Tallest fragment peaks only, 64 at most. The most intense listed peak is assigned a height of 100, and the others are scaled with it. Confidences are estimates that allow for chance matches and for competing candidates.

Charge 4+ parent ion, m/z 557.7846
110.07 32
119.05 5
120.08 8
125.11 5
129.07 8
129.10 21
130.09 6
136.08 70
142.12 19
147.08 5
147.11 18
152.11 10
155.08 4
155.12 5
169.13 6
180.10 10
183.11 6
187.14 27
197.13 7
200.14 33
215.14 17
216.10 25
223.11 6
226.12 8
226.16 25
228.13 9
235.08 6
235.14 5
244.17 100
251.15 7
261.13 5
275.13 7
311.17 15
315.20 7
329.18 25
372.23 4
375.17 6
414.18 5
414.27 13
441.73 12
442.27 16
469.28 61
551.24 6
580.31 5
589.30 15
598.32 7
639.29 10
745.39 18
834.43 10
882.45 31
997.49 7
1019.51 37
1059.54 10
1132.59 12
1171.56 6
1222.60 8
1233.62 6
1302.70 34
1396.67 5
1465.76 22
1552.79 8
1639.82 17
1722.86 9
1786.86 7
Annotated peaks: {"y1 +K": 147.11, "y2 +P": 244.17, "y3 +A": 315.20, "y4 +G": 372.23, "y5 +P": 469.28, "y5^2+": 235.14, "y6 +E": 598.32, "y7 +F": 745.39, "y8 +H": 882.45, "y8^2+": 441.73, "y9 +H": 1019.51, "y10 +L": 1132.59, "y12 +GL": 1302.70, "y13 +Y": 1465.76, "y14 +S": 1552.79, "y15 +S": 1639.82, "y16 +M(ox)": 1786.86, "b2 +LT": 215.14, "b3 +N": 329.18, "b5 +IM(ox)": 589.30, "y1-H2O": 129.10, "y1-NH3": 130.09, "y2-H2O": 226.16, "y6-H2O": 580.31, "y16-CH4SO": 1722.86, "b2-H2O": 197.13, "b3-H2O": 311.17, "a2": 187.14, "int GA": 129.07, "int PG": 155.08, "int NI-CO": 200.14, "int TN": 216.10, "int PGA": 226.12, "int NI": 228.13, "int M(ox)S": 235.08, "int LH": 251.15, "int IM(ox)": 261.13, "int HH": 275.13, "int NIM(ox)": 375.17, "int HFE": 414.18, "int HHFE": 551.24, "immonium H": 110.07, "immonium F": 120.08, "immonium Y": 136.08}
Best hit: LTNIM(ox)SSYGLLHHFEPGAPK (near certain, 99%)
Mods: oxidation on M5 | Chemical formula: C101H154N26O29S | Mass error: -0.1 ppm | Share of listed intensity explained: 83% | Bond coverage: 17 of 19 | Precursor neutral mass: 2227.109 Da | Order taken from the database: L1-T2, G9-L10

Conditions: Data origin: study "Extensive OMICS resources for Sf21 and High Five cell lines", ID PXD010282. The study's record names Spodoptera frugiperda and Trichoplusia ni. Experimental condition: strain: Sf21; material: cells; extract: tryptic peptides, high pH reversed-phase prefractionated; method: MaxQuant Andromeda peak list, HCD FTMS. Digest: trypsin. These are deconvoluted peaks, so an ion of higher charge, the precursor included, can appear at its 1+ m/z.